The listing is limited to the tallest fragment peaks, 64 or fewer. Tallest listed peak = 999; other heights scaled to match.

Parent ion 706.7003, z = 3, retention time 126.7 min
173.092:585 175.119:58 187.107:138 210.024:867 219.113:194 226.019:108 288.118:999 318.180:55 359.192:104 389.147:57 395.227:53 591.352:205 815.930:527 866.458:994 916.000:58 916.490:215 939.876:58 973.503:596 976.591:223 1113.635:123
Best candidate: TADVTGDLTMHGVTKPVTFK, very likely
Formula: C93H152N24O30S | Matched intensity: 70% | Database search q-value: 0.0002 | From protein: UPF0312 protein PP_4981 (PP_4981, Q88D47) | Position in protein: 120-139 | Protein's organism: Pseudomonas putida | Observed mass: 2117.079 Da
What each peak is: 173.092 b2, 288.118 b3, 395.227 y3, 591.352 y5, 815.930 y15++, 866.458 y16++, 916.000 y17++, 973.503 y18++, 976.591 y9, 1113.635 y10

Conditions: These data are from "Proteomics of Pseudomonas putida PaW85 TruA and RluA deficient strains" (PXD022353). Species sampled: Pseudomonas putida KT2440. Peptides were generated by digestion with trypsin. What were the spectra measured on? LTQ Orbitrap XL.